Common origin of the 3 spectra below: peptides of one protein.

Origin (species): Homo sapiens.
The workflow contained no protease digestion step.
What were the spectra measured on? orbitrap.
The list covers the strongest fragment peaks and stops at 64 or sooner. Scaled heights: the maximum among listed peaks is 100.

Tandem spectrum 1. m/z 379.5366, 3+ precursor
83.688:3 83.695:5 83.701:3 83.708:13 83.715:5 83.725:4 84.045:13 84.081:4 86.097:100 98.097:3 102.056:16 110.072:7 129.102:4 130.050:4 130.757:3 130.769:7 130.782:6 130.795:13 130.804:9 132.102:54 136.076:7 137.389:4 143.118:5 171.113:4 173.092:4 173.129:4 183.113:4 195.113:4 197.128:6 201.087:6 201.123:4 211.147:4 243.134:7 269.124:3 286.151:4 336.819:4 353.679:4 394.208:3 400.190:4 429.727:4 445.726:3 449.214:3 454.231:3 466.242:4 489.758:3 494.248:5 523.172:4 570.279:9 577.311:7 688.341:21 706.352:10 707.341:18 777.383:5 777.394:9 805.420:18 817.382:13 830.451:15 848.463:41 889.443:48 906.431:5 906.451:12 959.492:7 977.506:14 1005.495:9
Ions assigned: {"86.10": "Imm-L/I", "132.10": "y1", "688.34": "b5-H2O", "805.42": "b6", "102.06": "a1", "977.51": "a8", "84.05": "Imm-E-H2O", "706.35": "b5", "1005.50": "b8", "243.13": "y2-H2O", "136.08": "Imm-Y", "577.31": "b4", "201.09": "int AE", "494.25": "b8-H2O^2+", "143.12": "int VA-CO", "84.08": "Imm-K-NH3", "429.73": "b7-H2O^2+", "353.68": "b5^2+", "286.15": "b2", "173.09": "int AE-CO", "171.11": "int VA", "269.12": "b2-NH3", "394.21": "b6-H2O^2+", "449.21": "b3"}
Candidates, best first:
1) ERYKEVAEL - 0.99

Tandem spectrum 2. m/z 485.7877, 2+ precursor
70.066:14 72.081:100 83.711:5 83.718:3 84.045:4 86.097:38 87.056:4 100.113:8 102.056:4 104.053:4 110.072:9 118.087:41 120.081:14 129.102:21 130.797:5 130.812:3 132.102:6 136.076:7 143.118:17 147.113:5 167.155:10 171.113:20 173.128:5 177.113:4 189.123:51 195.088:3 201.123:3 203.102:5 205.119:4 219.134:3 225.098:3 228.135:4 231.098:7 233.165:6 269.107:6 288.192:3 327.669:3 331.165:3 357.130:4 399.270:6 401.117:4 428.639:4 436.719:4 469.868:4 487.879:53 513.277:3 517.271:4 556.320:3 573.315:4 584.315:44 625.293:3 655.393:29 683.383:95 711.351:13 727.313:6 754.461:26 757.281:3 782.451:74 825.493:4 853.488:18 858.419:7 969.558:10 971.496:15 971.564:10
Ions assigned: {"72.08": "Imm-V", "683.38": "b6", "782.45": "b7", "189.12": "y2", "584.32": "b5", "118.09": "y1", "655.39": "a6", "754.46": "a7", "171.11": "y2-H2O", "853.49": "b8", "825.49": "a8", "102.06": "a1", "228.14": "int VQ", "84.05": "Imm-E-H2O", "513.28": "b4", "288.19": "y3", "556.32": "a5"}
Candidates, best first:
1) ERVQAVVAV - 0.98

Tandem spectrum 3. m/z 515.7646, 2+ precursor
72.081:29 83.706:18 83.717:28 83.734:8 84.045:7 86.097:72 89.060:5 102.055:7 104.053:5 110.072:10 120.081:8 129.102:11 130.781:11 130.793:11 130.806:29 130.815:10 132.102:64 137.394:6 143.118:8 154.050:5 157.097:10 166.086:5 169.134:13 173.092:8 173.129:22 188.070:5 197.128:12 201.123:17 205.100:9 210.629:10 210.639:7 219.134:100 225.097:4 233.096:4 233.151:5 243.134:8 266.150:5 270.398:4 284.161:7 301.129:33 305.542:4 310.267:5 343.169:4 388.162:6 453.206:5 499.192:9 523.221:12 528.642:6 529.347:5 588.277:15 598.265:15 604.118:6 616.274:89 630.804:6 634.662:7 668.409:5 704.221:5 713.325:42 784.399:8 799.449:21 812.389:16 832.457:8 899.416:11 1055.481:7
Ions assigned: {"219.13": "y2", "616.27": "b5", "86.10": "Imm-L/I", "132.10": "y1", "713.33": "b6", "301.13": "b2", "72.08": "Imm-V", "201.12": "y2-H2O", "812.39": "b7", "588.28": "a5", "598.27": "b5-H2O", "169.13": "int VP-CO", "197.13": "int VP", "110.07": "Imm-H", "499.19": "b4-H2O", "784.40": "a7", "284.16": "int PVS", "102.06": "Imm-E", "84.05": "Imm-E-H2O", "388.16": "b3", "266.15": "int PVS-H2O", "453.21": "int HSEV", "225.10": "int HS"}
Candidates, best first:
1) YHSEVPVSL - 0.99

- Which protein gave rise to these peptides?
  Spectrin beta chain, non-erythrocytic 1 (SPTBN1, Q01082).